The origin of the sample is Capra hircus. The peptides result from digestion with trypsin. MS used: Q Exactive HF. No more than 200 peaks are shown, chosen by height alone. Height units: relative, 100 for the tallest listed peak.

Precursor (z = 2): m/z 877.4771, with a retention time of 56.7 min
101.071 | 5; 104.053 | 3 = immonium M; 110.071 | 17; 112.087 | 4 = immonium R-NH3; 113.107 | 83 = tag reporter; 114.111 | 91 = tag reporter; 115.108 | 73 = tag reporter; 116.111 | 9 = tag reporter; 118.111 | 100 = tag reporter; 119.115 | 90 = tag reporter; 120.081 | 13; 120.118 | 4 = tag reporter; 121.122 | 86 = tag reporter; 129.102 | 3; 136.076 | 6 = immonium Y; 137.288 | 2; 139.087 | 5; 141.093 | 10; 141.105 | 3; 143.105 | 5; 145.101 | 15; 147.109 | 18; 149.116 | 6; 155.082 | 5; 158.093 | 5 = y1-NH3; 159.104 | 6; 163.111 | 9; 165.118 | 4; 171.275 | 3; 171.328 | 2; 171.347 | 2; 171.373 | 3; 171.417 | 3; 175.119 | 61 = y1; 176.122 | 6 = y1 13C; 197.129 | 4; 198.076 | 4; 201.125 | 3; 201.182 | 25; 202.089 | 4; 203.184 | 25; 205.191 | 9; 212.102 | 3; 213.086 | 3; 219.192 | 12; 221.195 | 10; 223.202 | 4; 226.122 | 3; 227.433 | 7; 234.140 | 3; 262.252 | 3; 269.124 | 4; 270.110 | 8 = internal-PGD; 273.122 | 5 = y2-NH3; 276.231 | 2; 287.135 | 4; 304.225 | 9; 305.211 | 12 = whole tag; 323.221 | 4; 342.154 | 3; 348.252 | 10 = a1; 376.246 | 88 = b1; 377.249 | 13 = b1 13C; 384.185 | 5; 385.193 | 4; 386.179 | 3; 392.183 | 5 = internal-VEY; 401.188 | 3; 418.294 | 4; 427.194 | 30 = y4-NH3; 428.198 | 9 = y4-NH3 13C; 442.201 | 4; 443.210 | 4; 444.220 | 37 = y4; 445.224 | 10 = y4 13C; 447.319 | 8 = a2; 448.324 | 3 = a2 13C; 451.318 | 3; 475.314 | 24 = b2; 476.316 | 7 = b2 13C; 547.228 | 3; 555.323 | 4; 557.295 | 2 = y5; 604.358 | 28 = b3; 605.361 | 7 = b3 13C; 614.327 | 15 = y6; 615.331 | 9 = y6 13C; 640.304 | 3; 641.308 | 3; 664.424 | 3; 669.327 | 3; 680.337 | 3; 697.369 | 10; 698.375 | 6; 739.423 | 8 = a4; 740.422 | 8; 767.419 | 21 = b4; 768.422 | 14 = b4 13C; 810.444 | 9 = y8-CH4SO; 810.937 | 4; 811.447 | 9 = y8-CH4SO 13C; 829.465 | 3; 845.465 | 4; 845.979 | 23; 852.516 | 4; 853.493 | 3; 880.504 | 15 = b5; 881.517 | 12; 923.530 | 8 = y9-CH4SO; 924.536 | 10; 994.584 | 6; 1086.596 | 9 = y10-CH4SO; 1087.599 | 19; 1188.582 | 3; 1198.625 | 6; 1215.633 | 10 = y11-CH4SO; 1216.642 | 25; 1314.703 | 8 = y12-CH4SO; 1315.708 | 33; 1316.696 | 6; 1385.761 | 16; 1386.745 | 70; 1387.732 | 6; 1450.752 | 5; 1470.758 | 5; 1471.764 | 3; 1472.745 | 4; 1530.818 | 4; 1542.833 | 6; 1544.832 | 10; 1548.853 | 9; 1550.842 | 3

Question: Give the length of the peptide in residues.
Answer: Length: 13 residues.

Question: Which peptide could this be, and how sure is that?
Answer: (itraq8)-AVEYLLM(ox)GIPGDR
Match confidence: 0.99

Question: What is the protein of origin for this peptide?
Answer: UV excision repair protein RAD23 (RAD23B, A0A452FP98), residues 221 to 233; number of other genes with the same peptide: 4.

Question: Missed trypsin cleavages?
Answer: None.